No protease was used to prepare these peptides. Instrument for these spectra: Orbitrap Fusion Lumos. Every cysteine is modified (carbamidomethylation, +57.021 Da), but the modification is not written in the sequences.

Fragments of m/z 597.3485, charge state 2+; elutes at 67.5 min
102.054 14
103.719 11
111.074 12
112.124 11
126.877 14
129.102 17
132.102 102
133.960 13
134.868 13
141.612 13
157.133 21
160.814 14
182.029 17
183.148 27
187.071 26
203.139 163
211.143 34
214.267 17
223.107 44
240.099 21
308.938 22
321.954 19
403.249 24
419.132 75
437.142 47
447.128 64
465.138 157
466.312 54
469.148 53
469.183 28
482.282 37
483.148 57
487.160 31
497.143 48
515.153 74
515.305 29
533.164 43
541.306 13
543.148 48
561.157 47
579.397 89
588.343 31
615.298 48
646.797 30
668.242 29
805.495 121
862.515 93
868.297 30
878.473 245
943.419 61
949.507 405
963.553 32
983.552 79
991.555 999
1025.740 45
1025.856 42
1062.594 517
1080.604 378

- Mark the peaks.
  132.10 [y1] | 203.14 [y2] | 615.30 [y6] | 983.55 [y9] | 1080.60 [y10] | 211.14 [b2] | 466.31 [b4] | 579.40 [b5] | 805.50 [b7] | 403.25 [b7++] | 862.52 [b8] | 991.56 [b9] | 1062.59 [b10] | 183.15 [a2] | 588.34 [p-H2O++] | 187.07 [int. EG] | 102.05 [immonium E]

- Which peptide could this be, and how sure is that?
  LPVRLPEGEAL
Estimated confidence: very strong

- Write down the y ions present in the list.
  y1, y2, y6, y9 and y10.

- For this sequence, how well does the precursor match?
  Against the calculated m/z of 597.3481, the error is +0.7 ppm.